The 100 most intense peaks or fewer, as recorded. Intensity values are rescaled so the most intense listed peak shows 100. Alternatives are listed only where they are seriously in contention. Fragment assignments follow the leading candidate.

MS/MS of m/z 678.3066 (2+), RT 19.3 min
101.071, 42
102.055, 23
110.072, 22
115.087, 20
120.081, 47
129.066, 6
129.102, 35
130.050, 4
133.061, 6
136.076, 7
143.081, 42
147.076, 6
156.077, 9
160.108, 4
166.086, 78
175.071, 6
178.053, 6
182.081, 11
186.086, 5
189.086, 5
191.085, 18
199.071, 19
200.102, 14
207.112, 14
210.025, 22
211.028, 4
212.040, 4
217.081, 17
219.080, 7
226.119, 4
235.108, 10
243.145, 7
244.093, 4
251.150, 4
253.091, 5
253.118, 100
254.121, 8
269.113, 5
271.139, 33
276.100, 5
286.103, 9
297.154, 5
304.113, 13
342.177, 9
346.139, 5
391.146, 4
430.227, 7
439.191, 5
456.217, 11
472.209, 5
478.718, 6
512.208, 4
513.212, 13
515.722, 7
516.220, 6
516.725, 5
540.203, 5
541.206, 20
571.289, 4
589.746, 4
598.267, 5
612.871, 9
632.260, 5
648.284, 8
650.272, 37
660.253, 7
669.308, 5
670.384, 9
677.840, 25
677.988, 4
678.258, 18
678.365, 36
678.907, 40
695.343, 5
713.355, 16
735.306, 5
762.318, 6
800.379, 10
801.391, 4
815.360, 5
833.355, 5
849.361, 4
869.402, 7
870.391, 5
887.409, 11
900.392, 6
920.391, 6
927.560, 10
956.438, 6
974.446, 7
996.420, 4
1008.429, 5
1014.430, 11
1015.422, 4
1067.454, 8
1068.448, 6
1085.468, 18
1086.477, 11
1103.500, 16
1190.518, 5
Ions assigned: 166.086 = y1 +F | 253.118 = y2 +S | 900.392 = y8 | 1014.430 = y9 +N | 1085.468 = y10 +A | 143.081 = b2 +AA | 271.139 = b3 +Q | 342.177 = b4 +A | 456.217 = b5 +N | 713.355 = b7 +KE | 800.379 = b8 +S | 887.409 = b9 +S | 974.446 = b10 +S | 1103.500 = b11 +E | 1190.518 = b12 +S | 235.108 = y2-H2O | 996.420 = y9-H2O | 1067.454 = y10-H2O | 598.267 = y11-H2O 2+ | 439.191 = b5-NH3 | 695.343 = b7-H2O | 869.402 = b9-H2O | 870.391 = b9-NH3 | 956.438 = b10-H2O | 478.718 = b10-H2O 2+ | 115.087 = a2 | 243.145 = a3 | 669.308 = precursor-H2O 2+ | 147.076 = SS-CO internal | 175.071 = SS internal | 186.086 = AN internal | 189.086 = ES-CO internal | 199.071 = ES-H2O internal | 200.102 = AQ internal | 217.081 = ES internal | 286.103 = ESS-H2O internal | 304.113 = ESS internal | 391.146 = ESSS internal | 101.071 = immonium Q | 102.055 = immonium E | 120.081 = immonium F | 254.121 = y2 13C | 1086.477 = y10 13C
Candidate: AAQANKESSSESF - 99%
Elemental formula: C55H86N16O24
Theoretical neutral mass: 1354.6001 Da
Mass error: -1.1 ppm
Share of listed intensity explained: 55%
Bond coverage: 10 of 12
Taxon: Homo sapiens

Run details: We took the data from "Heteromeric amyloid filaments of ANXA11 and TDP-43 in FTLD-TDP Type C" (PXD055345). The sample was obtained from Homo sapiens. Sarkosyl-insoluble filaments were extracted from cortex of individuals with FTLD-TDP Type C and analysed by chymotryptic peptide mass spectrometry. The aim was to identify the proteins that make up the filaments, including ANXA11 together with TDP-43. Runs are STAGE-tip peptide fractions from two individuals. Recorded for this sample: material: prefrontal cortex, sarkosyl-insoluble filament extract; clinical group: FTLD-TDP type C; extract: sarkosyl-insoluble, chymotrypsin digest; fraction: 1. Proteins were subjected to digestion with chymotrypsin. Peptides were fragmented with HCD and the spectra were recorded on Q Exactive Plus.